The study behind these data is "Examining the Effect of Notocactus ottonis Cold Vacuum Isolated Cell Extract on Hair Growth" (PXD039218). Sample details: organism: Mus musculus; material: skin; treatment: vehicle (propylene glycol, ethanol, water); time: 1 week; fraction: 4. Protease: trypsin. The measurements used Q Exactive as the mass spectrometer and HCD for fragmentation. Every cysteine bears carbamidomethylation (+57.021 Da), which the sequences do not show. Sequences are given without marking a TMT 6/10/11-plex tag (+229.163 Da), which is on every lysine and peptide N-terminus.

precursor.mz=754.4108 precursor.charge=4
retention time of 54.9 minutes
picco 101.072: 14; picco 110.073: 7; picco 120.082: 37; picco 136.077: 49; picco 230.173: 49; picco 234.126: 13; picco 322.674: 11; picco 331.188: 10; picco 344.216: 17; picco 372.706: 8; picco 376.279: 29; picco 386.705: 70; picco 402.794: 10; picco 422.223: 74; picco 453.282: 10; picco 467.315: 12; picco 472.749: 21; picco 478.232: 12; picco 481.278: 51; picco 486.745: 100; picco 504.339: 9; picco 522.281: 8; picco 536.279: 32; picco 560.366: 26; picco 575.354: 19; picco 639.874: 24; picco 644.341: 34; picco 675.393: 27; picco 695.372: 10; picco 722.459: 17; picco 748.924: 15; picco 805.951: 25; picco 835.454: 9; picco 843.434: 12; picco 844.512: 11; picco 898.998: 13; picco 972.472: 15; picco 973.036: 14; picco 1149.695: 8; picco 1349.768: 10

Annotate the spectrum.
101.072 is Imm-Q; 110.073 is Imm-H; 120.082 is Imm-F; 136.077 is Imm-Y; 230.173 is whole tag; 322.674 is b3++; 344.216 is b1; 376.279 is y1; 386.705 is b4++; 402.794 is y3++; 422.223 is b5++; 453.282 is a2; 467.315 is y4++; 478.232 is b6-NH3++; 481.278 is b2; 486.745 is b6++; 536.279 is b7++; 575.354 is y6++; 639.874 is y7++; 644.341 is b3; 675.393 is y8++; 748.924 is y9++; 805.951 is y10++; 843.434 is b5; 898.998 is y12++; 972.472 is b6; 1149.695 is y6; 1349.768 is y8

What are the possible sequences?
NHYQAEVFSVNFAESEEAKK
How sure: very strong

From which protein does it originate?
Alpha-1-antitrypsin 1-1 (Serpina1a, P07758, Mus musculus), residues 154 to 173; the same sequence is also encoded elsewhere (other genes: 4).

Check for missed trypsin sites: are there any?
The peptide has 1, after K19.